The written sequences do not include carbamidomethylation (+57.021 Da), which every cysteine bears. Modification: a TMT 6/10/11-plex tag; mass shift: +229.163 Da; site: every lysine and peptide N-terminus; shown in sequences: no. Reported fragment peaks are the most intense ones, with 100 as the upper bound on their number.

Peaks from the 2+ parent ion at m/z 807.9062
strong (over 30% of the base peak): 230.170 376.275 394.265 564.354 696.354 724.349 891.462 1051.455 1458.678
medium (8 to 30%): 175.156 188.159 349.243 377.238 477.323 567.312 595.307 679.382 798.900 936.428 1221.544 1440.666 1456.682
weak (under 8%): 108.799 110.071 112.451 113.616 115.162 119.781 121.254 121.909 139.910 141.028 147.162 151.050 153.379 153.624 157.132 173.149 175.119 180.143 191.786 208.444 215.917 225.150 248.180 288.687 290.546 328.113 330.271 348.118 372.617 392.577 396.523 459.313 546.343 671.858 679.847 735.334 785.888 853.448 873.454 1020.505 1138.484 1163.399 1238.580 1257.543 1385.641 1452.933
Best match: FW[Dioxidation]EPDDSTK (confidence 0.90)
Calculated mass: 1613.7979 Da
Mass error: -0.0 ppm
Intensity explained: 68%
Bonds covered: 7 of 8
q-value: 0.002
Protein: Pumilio homolog 2 (Pum2, Q80U58)
Location: 24-32
Taxon: Mus musculus
Neutral mass: 1613.798 Da
Stretches of unproven order: P4-D5
Explained peaks: intact tag at 230.170, internal PDD at 328.113, internal W[Dioxidation]E at 348.118, a1 at 349.243, y1 at 376.275, b1 at 377.238, y2-18 at 459.313, y2 at 477.323, y3-18 at 546.343, y3 at 564.354, a2 at 567.312, b2 at 595.307, y4 at 679.382, a3 at 696.354, b3 at 724.349, prec-18^2 at 798.900, y6-18 at 873.454, y6 at 891.462, b5 at 936.428, y7 at 1020.505, b6 at 1051.455, b7 at 1138.484, y8 at 1238.580

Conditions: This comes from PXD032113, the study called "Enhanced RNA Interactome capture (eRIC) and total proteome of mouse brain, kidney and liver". Derived from Mus musculus. Sample details: strain: C57BL/6J; genotype: wild type. The peptides come from proteins digested with trypsin. The mass spectrometer used for acquisition was Orbitrap Fusion Lumos.